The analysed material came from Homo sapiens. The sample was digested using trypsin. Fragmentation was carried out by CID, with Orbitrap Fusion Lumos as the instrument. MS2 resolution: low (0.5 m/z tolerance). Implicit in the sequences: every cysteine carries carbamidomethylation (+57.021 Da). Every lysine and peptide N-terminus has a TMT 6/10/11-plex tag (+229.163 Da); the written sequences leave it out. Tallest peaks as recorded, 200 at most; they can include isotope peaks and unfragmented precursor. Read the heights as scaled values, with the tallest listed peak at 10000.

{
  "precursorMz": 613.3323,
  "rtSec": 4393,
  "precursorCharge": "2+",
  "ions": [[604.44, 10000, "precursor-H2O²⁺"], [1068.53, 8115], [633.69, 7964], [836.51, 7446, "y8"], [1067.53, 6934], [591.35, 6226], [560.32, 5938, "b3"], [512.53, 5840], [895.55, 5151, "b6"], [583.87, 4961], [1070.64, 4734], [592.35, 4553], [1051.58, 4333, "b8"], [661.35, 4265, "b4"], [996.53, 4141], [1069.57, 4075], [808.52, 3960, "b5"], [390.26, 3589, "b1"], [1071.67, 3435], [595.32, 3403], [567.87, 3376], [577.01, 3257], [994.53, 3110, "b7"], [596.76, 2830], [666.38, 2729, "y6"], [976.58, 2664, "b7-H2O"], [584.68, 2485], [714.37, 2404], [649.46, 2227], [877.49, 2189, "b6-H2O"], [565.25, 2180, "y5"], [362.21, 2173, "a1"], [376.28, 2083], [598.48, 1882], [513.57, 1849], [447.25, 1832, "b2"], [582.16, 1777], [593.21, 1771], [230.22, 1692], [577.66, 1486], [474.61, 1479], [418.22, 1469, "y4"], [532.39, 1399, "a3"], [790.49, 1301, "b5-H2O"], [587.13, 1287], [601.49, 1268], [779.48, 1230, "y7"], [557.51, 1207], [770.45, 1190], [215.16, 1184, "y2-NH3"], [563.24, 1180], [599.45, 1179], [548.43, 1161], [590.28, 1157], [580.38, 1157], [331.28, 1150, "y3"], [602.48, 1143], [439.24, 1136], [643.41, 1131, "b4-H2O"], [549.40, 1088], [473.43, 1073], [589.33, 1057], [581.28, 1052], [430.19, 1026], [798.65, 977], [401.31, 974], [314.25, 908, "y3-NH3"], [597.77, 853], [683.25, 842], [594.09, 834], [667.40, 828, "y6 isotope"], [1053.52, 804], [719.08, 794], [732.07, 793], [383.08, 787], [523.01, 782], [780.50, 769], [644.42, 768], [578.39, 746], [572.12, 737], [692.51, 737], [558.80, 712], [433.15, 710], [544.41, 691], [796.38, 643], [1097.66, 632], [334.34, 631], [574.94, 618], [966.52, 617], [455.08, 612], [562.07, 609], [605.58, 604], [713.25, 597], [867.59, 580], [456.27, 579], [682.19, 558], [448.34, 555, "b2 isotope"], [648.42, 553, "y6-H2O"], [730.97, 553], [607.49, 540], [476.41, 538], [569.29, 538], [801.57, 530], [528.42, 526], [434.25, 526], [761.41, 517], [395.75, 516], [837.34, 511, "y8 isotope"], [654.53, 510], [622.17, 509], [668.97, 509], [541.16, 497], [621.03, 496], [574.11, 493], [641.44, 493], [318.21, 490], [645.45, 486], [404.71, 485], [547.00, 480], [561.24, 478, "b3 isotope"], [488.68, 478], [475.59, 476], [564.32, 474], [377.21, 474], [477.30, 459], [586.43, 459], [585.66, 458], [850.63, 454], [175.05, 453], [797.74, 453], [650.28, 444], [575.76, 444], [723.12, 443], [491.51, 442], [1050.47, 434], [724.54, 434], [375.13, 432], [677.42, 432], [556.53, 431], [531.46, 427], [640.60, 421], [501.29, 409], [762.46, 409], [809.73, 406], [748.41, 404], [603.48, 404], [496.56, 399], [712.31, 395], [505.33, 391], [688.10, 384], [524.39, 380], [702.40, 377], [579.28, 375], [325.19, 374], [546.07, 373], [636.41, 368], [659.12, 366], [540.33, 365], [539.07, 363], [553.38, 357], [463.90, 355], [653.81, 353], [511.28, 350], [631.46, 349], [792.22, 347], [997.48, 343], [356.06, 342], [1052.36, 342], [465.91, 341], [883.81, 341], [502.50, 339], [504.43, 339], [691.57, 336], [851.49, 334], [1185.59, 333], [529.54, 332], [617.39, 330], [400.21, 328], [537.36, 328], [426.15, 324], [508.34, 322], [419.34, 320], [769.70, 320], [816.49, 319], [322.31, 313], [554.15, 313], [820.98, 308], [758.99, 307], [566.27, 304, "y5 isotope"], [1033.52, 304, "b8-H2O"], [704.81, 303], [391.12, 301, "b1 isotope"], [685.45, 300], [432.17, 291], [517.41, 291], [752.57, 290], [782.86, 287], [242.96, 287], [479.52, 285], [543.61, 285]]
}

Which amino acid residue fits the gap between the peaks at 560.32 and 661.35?
A gap of 101.03 fits threonine (T), residue mass 101.05.

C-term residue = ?
Residue: arginine (R).

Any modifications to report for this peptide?
No.

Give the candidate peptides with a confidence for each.
1. CGLTFSVGR	99%

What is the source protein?
Ankyrin repeat and BTB/POZ domain-containing protein 2 (ABTB2, Q8N961), residues 201 to 209; it is shared, with other genes numbering 1.

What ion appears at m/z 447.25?
The signal at m/z 447.25 is annotated b2: the first 2 residues (CG), charge 1+.

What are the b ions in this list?
b1, b2, b3, b4, b5, b6, b7 and b8.